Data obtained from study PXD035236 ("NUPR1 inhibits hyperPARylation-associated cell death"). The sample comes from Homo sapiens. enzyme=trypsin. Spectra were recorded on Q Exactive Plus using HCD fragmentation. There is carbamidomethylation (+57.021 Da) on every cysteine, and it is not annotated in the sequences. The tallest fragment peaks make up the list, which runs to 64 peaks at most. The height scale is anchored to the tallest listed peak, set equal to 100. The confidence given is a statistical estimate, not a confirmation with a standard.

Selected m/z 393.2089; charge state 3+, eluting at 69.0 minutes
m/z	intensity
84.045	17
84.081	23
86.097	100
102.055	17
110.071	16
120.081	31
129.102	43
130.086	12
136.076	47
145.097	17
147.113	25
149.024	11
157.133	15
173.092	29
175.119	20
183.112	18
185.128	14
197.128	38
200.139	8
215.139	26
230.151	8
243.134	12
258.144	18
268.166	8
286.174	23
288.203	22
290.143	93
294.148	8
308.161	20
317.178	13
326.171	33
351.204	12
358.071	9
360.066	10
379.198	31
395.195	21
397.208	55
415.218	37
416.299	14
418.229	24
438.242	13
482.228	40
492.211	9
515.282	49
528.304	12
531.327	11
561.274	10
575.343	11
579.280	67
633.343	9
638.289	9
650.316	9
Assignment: EITALAPSTM(+15.99)K
ID confidence: 0.99
PTMs: oxidation on M10; Calculated mass: 1176.6060 Da; Precursor mass error: -1.0 ppm; Measured neutral mass: 1176.605 Da
Explained peaks: 147.113: y1, 294.148: y2, 395.195: y3, 482.228: y4, 579.280: y5, 290.143: y5++, 650.316: y6, 243.134: b2, 415.218: b4, 528.304: b5, 129.102: y1-H2O, 130.086: y1-NH3, 230.151: y2-CH4SO, 418.229: y4-CH4SO, 515.282: y5-CH4SO, 561.274: y5-H2O, 258.144: y5-CH4SO++, 326.171: b3-H2O, 397.208: b4-H2O, 102.055: a1, 215.139: a2, 145.097: internal TA-CO, 157.133: internal AL-CO, 173.092: internal TA, 185.128: internal AL, 268.166: internal ITA-H2O, 286.174: internal ITA, 84.045: imm E-H2O, 84.081: imm K-NH3, 86.097: imm L/I